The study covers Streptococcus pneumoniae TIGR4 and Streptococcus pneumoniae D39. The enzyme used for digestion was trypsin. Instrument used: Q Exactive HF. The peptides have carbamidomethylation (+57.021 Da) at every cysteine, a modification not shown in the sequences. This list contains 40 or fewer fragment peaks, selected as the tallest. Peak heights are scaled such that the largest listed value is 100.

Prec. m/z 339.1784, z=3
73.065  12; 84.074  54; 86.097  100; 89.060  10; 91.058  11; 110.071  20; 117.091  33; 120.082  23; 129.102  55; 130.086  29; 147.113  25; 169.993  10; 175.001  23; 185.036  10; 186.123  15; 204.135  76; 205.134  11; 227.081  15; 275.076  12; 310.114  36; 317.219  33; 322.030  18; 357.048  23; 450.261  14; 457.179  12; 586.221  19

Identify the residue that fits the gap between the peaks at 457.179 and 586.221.
It works out to 129.042, which fits glutamate (E) (residue mass 129.043).

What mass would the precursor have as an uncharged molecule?
The value is 1014.513 Da, the product of (m/z − 1.00728) and 3.

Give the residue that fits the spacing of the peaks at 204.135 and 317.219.
Observed difference: 113.084. Matching residue: leucine or isoleucine (L/I). Residue mass: 113.084.

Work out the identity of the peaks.
| m/z | ion |
|---|---|
| 147.113 | y1 +K |
| 204.135 | y2 +G |
| 317.219 | y3 +L |
| 310.114 | b3 +DGH |
| 457.179 | b4 +F |
| 586.221 | b5 +E |
| 129.102 | y1-H2O |
| 130.086 | y1-NH3 |
| 186.123 | y2-H2O |
| 86.097 | imm. L/I |
| 110.071 | imm. H |
| 120.082 | imm. F |

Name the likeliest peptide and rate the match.
* DGHFEILGK - 99%

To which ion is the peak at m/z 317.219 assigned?
The signal at m/z 317.219 is annotated y3: the last 3 residues (LGK), charge 1+.